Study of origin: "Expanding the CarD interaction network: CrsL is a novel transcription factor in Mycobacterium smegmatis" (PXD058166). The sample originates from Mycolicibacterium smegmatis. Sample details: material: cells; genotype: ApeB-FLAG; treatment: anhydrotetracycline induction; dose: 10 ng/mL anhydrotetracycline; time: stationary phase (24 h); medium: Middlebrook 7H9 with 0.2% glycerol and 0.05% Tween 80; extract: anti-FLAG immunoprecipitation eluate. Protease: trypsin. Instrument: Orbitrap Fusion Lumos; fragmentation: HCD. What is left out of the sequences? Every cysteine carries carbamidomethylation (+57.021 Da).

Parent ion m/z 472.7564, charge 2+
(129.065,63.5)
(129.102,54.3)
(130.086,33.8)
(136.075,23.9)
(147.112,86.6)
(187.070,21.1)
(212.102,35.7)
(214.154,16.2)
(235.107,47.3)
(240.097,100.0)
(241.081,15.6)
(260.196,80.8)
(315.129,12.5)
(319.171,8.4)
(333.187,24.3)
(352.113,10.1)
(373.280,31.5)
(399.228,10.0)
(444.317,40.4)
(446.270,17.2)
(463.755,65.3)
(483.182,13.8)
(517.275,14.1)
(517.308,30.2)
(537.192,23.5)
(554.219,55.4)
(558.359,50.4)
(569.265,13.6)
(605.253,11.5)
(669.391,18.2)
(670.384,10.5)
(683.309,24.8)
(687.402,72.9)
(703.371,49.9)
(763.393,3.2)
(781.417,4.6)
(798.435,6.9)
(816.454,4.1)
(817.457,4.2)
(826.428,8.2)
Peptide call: EQENALLK
Chance of being right: 0.99
Precursor error: +0.8 ppm
Matched intensity: 56%
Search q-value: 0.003
Identified fragments: 129.102 = y1-H2O, 130.086 = y1-NH3, 147.112 = y1, 240.097 = b2-H2O, 241.081 = b2-NH3, 260.196 = y2, 315.129 = ENA internal, 373.280 = y3, 399.228 = y7-H2O++, 444.317 = y4, 483.182 = b4-H2O, 554.219 = b5-H2O, 558.359 = y5, 669.391 = y6-H2O, 687.402 = y6, 798.435 = y7-NH3